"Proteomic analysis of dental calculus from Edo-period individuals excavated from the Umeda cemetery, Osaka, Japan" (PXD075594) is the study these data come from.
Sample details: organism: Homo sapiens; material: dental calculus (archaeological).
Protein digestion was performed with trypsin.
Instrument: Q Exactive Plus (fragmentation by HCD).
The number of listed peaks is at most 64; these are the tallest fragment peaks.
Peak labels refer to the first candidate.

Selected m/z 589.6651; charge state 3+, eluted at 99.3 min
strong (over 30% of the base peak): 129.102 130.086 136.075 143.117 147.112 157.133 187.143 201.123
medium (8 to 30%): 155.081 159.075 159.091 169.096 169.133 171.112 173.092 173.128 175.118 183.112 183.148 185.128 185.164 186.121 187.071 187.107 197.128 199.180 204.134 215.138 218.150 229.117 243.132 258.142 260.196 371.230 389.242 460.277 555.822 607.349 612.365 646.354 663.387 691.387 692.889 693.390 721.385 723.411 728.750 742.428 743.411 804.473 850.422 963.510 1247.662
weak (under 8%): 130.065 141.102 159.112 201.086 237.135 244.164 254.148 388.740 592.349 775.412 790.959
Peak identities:
147.112  y1
260.196  y2
389.242  y3
460.277  y4
607.349  y5
721.385  y6
850.422  y7
963.510  y8
1247.662  y11
185.128  b2
691.387  b7
804.473  b8
129.102  y1-H2O
130.086  y1-NH3
371.230  y3-H2O
186.121  y3-H2O^2+
157.133  a2
663.387  a7
Top hit: LAVVHNGIIENFAELK - firm, 99%
Calculated mass: 1765.9727 Da
Mass error: +0.5 ppm
Bonds covered: 11 of 15
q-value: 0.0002
Observed mass: 1765.973 Da